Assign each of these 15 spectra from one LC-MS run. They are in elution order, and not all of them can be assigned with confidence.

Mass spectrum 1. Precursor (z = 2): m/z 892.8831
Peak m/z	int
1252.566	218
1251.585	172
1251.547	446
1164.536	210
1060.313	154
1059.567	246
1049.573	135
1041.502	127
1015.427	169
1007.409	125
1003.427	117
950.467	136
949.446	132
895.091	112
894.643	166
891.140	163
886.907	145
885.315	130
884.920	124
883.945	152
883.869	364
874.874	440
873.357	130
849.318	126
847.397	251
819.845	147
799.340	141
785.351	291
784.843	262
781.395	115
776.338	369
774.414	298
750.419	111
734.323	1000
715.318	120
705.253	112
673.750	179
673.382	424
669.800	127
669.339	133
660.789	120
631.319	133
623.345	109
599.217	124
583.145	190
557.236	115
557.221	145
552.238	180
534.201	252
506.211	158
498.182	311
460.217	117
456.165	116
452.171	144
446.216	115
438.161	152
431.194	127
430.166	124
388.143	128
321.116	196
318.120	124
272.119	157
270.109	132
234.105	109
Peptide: unidentified

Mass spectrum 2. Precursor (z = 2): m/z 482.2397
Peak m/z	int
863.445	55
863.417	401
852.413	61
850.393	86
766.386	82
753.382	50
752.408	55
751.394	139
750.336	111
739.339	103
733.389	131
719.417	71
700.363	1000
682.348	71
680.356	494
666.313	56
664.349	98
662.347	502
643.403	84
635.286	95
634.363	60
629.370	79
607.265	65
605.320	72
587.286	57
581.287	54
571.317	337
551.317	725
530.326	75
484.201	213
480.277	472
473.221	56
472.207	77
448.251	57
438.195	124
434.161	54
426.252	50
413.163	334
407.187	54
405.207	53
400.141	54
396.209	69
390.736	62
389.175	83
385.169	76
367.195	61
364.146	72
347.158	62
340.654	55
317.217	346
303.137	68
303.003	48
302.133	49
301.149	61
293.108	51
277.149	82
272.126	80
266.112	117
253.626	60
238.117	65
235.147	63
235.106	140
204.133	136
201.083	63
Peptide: ET(-18.01)AEAYLGK
Confidence: uncertain, 60%
Competing matches: E(-18.01)TAEAYLGK - outside chance, 25%
Peak labels (first sequence):
| m/z | ion |
|---|---|
| 204.133 | y2 |
| 235.106 | internal-AY |
| 266.112 | b3-H2O |
| 317.217 | y3 |
| 364.146 | internal-EAY |
| 367.195 | y7-H2O^2 |
| 385.169 | a4 |
| 413.163 | b4 |
| 480.277 | y4 |
| 484.201 | b5 |
| 551.317 | y5 |
| 662.347 | y6-H2O |
| 680.356 | y6 |
| 733.389 | y7-H2O |
| 751.394 | y7 |

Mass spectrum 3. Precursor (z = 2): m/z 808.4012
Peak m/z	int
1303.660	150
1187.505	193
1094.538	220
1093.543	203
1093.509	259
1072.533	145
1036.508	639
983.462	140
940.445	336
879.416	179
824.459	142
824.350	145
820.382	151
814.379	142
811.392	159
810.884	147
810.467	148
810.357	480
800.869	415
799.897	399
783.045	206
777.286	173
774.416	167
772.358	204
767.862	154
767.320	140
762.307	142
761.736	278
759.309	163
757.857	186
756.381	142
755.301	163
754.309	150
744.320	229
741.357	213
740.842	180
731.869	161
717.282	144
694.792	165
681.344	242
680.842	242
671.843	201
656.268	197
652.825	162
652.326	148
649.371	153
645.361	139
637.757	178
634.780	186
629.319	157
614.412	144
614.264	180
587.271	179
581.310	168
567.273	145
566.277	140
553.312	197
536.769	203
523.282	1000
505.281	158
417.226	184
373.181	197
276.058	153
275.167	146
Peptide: GPTGPIGPP(+15.99)GPAGQPGDK
Confidence: outside chance, 25%
Competing matches: GPTGPIGPPGPAGQP(+15.99)GDK - outside chance, 15%
Peak labels (first sequence):
| m/z | ion |
|---|---|
| 505.281 | b6-H2O |
| 523.282 | b6 |
| 652.326 | y14^2 |
| 652.825 | y14^2 iso1 |
| 671.843 | y15-H2O^2 |
| 680.842 | y15^2 |
| 681.344 | y15^2 iso1 |
| 799.897 | p-NH3^2 |
| 1036.508 | y11 |
| 1072.533 | b13 |
| 1093.543 | y12 |
| 1094.538 | y12 iso1 |
| 1303.660 | y14 |

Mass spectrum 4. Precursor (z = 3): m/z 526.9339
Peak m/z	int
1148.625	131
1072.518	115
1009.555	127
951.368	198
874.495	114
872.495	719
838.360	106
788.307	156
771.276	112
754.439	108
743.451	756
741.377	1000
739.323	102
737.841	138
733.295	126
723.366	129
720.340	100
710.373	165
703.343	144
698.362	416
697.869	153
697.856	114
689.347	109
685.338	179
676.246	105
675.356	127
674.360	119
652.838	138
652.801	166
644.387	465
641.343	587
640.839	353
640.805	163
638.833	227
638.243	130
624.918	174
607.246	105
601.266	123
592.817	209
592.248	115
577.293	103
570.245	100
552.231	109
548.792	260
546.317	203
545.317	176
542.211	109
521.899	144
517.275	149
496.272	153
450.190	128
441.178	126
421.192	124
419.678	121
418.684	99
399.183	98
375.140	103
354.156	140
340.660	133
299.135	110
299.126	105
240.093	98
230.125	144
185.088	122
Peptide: PSNPSSHEVVAWIR
Confidence: secure, 99%
Competing matches: none
Peak labels:
| m/z | ion |
|---|---|
| 299.135 | b3 |
| 354.156 | b7^2 |
| 418.684 | b8^2 |
| 496.272 | y8-H2O^2 |
| 545.317 | y4 |
| 548.792 | y9^2 |
| 552.231 | b6-H2O |
| 570.245 | b6 |
| 640.839 | y11^2 |
| 644.387 | y5 |
| 689.347 | y12-NH3^2 |
| 697.856 | y12^2 |
| 741.377 | y13^2 |
| 743.451 | y6 |
| 872.495 | y7 |
| 1009.555 | y8 |

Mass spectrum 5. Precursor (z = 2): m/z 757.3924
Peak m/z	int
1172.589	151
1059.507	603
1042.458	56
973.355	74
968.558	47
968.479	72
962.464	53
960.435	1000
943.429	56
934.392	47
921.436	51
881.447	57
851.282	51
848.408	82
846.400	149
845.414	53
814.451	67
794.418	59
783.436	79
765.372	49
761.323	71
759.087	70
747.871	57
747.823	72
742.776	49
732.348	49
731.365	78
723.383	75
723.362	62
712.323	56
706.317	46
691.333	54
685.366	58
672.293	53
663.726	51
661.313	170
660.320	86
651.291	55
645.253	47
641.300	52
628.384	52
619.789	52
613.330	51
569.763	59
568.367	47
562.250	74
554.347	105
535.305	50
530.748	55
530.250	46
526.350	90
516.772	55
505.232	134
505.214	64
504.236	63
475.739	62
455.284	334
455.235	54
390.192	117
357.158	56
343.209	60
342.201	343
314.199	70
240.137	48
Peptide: LDILVNNAGVN(+0.98)NEK
Confidence: favoured, 75%
Competing matches: LDILVNNAGVNN(+0.98)EK - outside chance, 15%; LDILVNN(+0.98)AGVNNEK - outside chance, 5%
Peak labels (first sequence):
| m/z | ion |
|---|---|
| 342.201 | b3 |
| 390.192 | y3 |
| 455.284 | b4 |
| 505.232 | y4 |
| 530.250 | y10^2 |
| 530.748 | y10^2 iso1 |
| 554.347 | b5 |
| 661.313 | y6 |
| 732.348 | y7 |
| 846.400 | y8 |
| 943.429 | y9-NH3 |
| 960.435 | y9 |
| 1059.507 | y10 |
| 1172.589 | y11 |

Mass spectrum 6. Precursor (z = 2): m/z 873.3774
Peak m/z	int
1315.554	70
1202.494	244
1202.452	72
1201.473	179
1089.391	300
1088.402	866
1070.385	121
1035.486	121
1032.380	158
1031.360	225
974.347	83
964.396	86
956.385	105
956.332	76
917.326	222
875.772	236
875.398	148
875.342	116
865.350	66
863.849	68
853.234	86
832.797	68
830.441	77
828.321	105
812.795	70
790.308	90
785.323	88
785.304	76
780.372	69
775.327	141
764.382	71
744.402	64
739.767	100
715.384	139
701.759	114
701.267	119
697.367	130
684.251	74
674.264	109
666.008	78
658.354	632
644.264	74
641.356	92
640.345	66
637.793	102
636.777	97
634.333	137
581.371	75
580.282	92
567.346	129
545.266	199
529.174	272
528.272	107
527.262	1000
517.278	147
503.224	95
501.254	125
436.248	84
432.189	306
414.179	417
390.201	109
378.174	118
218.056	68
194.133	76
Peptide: GC(+57.02)ITIIGGGDTATC(+47.98)C(+57.02)AK
Confidence: probable, 90%
Competing matches: none
Peak labels:
| m/z | ion |
|---|---|
| 218.056 | b2 |
| 378.174 | y3 |
| 414.179 | b4-H2O |
| 432.189 | b4 |
| 517.278 | a5 |
| 527.262 | b5-H2O |
| 529.174 | y4 |
| 545.266 | b5 |
| 640.345 | b6-H2O |
| 658.354 | b6 |
| 697.367 | b7-H2O |
| 701.267 | y6 |
| 715.384 | b7 |
| 917.326 | y8 |
| 956.332 | y9-H2O |
| 974.347 | y9 |
| 1031.360 | y10 |
| 1070.385 | y11-H2O |
| 1088.402 | y11 |
| 1201.473 | y12 |

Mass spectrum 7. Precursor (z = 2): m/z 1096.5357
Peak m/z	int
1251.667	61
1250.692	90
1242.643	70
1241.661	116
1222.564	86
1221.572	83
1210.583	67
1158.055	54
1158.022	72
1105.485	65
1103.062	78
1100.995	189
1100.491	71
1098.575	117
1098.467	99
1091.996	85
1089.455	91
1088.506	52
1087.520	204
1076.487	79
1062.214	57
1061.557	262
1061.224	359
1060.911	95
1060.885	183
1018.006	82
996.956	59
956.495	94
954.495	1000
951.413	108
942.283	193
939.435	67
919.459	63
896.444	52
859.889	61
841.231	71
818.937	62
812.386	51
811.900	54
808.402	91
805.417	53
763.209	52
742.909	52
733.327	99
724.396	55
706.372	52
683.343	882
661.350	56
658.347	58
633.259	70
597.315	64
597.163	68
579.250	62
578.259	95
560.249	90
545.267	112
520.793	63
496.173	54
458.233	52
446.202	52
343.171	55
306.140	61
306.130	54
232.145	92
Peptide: SAFASNPEFSSIPAQISPEGR
Confidence: probable, 90%
Competing matches: none
Peak labels:
| m/z | ion |
|---|---|
| 232.145 | y2 |
| 306.140 | b3 |
| 343.171 | y3-H2O |
| 446.202 | b5-H2O |
| 458.233 | y4 |
| 545.267 | y5 |
| 560.249 | b6-H2O |
| 578.259 | b6 |
| 658.347 | y6 |
| 951.413 | b9 |
| 954.495 | y9 |
| 1087.520 | p-H2O^2 |
| 1241.661 | y12 |

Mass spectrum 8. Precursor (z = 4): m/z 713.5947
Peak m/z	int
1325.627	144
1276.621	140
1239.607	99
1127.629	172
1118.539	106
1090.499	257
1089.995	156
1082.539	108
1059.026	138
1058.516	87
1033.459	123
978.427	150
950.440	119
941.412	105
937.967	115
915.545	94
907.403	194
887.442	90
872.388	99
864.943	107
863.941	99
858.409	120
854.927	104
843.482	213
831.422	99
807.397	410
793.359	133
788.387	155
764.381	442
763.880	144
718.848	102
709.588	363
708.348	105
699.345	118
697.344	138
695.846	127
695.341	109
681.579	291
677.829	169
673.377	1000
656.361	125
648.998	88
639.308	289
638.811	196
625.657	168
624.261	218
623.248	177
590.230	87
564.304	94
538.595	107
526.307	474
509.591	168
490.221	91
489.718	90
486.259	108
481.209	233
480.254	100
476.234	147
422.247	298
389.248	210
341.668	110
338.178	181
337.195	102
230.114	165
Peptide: GAHN(+0.98)GQGLGNAFLSHISAC(+57.02)DGIFHLTR
Confidence: probable, 90%
Competing matches: GAHNGQ(+0.98)GLGNAFLSHISAC(+57.02)DGIFHLTR - outside chance, 5%
Peak labels (first sequence):
| m/z | ion |
|---|---|
| 337.195 | y5^2 |
| 389.248 | y3 |
| 422.247 | y7^2 |
| 481.209 | b11-NH3^2 |
| 489.718 | b11^2 |
| 490.221 | b11^2 iso1 |
| 509.591 | y13^3 |
| 526.307 | y4 |
| 538.595 | y14^3 |
| 623.248 | b7 |
| 638.811 | y11^2 |
| 639.308 | y11^2 iso1 |
| 648.998 | y17^3 |
| 656.361 | y5-NH3 |
| 673.377 | y5 |
| 681.579 | y25^4 |
| 695.341 | y12^2 |
| 695.846 | y12^2 iso1 |
| 699.345 | y26^4 |
| 763.880 | y13^2 |
| 788.387 | b16^2 |
| 793.359 | b9 |
| 807.397 | y14^2 |
| 843.482 | y7 |
| 854.927 | y15-H2O^2 |
| 858.409 | b18-H2O^2 |
| 863.941 | y15^2 |
| 907.403 | b10 |
| 950.440 | a11 |
| 978.427 | b11 |
| 1033.459 | b21^2 |
| 1058.516 | y19^2 |
| 1059.026 | y19^2 iso1 |
| 1089.995 | b22^2 |
| 1090.499 | b22^2 iso1 |
| 1118.539 | y9 |
| 1276.621 | y11 |
| 1325.627 | b14 |

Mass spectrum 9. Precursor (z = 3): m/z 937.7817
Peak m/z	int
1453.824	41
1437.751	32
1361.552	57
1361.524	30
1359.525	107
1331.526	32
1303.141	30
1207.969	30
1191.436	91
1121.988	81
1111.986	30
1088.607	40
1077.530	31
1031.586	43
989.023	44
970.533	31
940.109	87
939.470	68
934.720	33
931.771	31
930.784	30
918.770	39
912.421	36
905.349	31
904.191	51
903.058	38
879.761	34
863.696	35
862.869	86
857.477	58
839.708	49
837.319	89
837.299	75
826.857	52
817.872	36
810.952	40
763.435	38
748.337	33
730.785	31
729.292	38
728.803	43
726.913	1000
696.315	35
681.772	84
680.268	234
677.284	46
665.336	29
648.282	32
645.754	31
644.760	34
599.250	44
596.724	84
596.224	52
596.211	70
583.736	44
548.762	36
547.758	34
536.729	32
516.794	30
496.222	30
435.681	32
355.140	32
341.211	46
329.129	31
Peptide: KC(+57.02)C(+57.02)VEC(+57.02)PPC(+57.02)PAPPVAGPSVFLFPPK
Confidence: probable, 90%
Competing matches: none
Peak labels:
| m/z | ion |
|---|---|
| 329.129 | internal-C(+57.02)PA |
| 355.140 | internal-C(+57.02)PP |
| 596.224 | b9^2 |
| 644.760 | b10^2 |
| 677.284 | b5 |
| 680.268 | b11^2 |
| 726.913 | y14^2 |
| 728.803 | b12^2 |
| 810.952 | y16^2 |
| 826.857 | b14^2 |
| 837.299 | b6 |
| 931.771 | p-H2O^3 |
| 1031.586 | y9 |
| 1088.607 | y10 |
| 1191.436 | b9 |
| 1331.526 | a11 |
| 1359.525 | b11 |

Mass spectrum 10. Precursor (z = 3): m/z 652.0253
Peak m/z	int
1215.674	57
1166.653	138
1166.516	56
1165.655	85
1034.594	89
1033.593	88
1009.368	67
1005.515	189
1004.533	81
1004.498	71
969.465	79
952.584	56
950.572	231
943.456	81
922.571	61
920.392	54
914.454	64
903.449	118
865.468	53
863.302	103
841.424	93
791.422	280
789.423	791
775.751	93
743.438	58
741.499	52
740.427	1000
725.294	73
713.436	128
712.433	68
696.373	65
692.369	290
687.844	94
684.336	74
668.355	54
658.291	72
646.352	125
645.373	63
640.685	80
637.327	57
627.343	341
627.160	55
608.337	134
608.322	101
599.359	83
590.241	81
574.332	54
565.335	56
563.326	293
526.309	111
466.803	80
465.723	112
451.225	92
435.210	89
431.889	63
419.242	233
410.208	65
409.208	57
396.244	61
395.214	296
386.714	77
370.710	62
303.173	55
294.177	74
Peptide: REVIELPLTNPELFQR
Confidence: secure, 99%
Competing matches: none
Peak labels:
| m/z | ion |
|---|---|
| 303.173 | y2 |
| 395.214 | y6^2 |
| 419.242 | b7^2 |
| 526.309 | b9^2 |
| 563.326 | y4 |
| 574.332 | b10-H2O^2 |
| 627.343 | b5 |
| 646.352 | p-NH3^3 |
| 692.369 | y5 |
| 696.373 | b12^2 |
| 712.433 | a6 |
| 740.427 | b6 |
| 789.423 | y6 |
| 922.571 | a8 |
| 950.572 | b8 |
| 1004.498 | y8 |
| 1033.593 | b9-H2O |
| 1034.594 | b9-NH3 |
| 1165.655 | b10 |

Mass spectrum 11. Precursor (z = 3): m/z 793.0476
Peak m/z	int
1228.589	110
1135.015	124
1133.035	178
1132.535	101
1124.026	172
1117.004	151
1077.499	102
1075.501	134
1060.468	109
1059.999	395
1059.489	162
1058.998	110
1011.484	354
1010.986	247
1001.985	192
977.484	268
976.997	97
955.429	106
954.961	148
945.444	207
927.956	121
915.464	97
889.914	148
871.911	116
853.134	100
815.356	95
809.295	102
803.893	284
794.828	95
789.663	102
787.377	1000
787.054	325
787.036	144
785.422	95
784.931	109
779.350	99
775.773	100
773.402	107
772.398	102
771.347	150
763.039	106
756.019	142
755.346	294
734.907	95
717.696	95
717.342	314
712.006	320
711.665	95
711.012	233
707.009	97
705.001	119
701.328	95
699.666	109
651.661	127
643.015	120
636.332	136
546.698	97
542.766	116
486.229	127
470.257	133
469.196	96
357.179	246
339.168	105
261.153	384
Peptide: IDQLEGDHQLIQEALIFDNK plus a potassium ion in place of a proton (+37.956 Da), site not determined
Confidence: probable, 90%
Competing matches: none
Peak labels:
| m/z | ion |
|---|---|
| 261.153 | y2 |
| 339.168 | b3-H2O |
| 357.179 | b3 |
| 470.257 | b4 |
| 636.332 | y5 |
| 771.347 | b7 |
| 779.350 | b13^2 |
| 787.054 | p-H2O^3 |
| 787.377 | p-NH3^3 |
| 803.893 | y13^2 |
| 889.914 | y15^2 |
| 927.956 | b16^2 |
| 945.444 | y16-H2O^2 |
| 1001.985 | y17-H2O^2 |
| 1010.986 | y17^2 |
| 1011.484 | y17^2 iso1 |
| 1058.998 | b18^2 |
| 1124.026 | y19-NH3^2 |
| 1132.535 | y19^2 |
| 1133.035 | y19^2 iso1 |
| 1228.589 | y10 |

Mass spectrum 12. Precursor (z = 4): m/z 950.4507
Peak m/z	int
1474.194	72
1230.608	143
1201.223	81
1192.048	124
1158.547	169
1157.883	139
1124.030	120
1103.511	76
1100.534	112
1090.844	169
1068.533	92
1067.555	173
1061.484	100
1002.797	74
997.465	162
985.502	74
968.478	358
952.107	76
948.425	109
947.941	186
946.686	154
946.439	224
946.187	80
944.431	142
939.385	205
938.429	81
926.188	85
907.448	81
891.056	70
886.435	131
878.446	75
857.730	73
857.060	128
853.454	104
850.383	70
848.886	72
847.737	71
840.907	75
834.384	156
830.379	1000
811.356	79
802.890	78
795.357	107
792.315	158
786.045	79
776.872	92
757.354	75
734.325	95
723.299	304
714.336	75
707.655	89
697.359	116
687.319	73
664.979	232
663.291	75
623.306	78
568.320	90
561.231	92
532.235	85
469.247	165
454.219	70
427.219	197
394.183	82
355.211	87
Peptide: TPEVTC(+57.02)VVVDVSHEDPEVQFNWYVDGVEVHNAK as its M+1 isotope
Confidence: uncertain, 45%
Competing matches: TPEVTC(+57.02)VVVDVSHEDPEVQ(+0.98)FNWYVDGVEVHNAK - outside chance, 20%; TPEVTC(+57.02)VVVDVSHEDPEVQFN(+0.98)WYVDGVEVHNAK - outside chance, 20%
Peak labels (first sequence):
| m/z | ion |
|---|---|
| 427.219 | b4 |
| 469.247 | y4 |
| 568.320 | y5 |
| 697.359 | y6 |
| 757.354 | y13-NH3^2 |
| 776.872 | b14^2 |
| 834.384 | b15^2 |
| 853.454 | y8 |
| 886.435 | b8 |
| 938.429 | y24^3 |
| 968.478 | y9 |
| 985.502 | b9 |
| 1067.555 | y10 |
| 1090.844 | y28^3 |
| 1100.534 | b10 |
| 1230.608 | y11 |

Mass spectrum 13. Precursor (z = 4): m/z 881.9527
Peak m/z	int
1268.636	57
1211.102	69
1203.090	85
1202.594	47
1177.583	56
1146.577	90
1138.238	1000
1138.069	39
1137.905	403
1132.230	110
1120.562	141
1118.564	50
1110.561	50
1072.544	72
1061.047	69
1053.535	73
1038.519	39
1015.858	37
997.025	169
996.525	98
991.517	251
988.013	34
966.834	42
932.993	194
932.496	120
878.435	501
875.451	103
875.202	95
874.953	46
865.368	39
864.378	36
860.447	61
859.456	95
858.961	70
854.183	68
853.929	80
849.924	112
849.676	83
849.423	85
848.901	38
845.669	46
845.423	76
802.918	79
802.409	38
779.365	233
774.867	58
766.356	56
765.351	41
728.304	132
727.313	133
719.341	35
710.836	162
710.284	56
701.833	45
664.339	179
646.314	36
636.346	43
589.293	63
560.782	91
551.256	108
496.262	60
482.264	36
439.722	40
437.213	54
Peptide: unknown

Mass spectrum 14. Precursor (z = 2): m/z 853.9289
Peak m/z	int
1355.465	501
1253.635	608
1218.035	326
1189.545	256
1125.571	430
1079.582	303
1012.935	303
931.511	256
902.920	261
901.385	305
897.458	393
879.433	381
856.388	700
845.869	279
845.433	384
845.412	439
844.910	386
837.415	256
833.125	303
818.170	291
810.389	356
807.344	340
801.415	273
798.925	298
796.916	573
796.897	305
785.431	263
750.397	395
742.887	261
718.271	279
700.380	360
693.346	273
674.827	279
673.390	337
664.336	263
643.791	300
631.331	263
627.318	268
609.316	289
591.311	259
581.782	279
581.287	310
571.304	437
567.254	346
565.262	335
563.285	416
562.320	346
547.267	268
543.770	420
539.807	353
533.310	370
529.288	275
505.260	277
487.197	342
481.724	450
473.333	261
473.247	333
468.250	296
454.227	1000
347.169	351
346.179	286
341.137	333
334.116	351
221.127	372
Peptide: unassigned

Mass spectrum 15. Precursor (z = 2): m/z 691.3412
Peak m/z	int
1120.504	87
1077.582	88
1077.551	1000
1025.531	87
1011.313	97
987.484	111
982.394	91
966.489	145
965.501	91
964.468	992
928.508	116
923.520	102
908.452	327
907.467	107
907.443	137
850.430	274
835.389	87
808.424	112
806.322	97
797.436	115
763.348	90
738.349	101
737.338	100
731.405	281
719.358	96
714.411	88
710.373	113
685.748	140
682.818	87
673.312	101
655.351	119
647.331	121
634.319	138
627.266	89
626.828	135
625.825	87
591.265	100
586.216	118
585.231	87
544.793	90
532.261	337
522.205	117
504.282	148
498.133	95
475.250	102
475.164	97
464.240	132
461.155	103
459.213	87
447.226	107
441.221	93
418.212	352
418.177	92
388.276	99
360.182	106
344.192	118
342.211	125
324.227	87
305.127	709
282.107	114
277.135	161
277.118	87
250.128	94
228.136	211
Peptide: (+26.02)-MFIGGLSWDTTK
Confidence: probable, 90%
Competing matches: none
Peak labels:
| m/z | ion |
|---|---|
| 277.135 | a2 |
| 305.127 | b2 |
| 418.212 | b3 |
| 464.240 | y4 |
| 532.261 | b5 |
| 682.818 | p-NH3^2 |
| 737.338 | y6 |
| 850.430 | y7 |
| 907.443 | y8 |
| 964.468 | y9 |
| 1077.551 | y10 |

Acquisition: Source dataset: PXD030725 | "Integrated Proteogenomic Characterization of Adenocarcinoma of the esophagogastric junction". Origin (species): Homo sapiens. Proteomic and phosphoproteomic profiling of esophagogastric junction adenocarcinoma tumors and paired normal adjacent tissues from patients. The design supports tumor versus normal adjacent tissue comparisons and comparison of proteomic subtypes among tumors. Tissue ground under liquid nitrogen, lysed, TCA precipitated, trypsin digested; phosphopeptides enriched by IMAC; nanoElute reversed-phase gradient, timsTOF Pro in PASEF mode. Conditions of this sample: material: esophagogastric junction tissue. Cleaved with trypsin.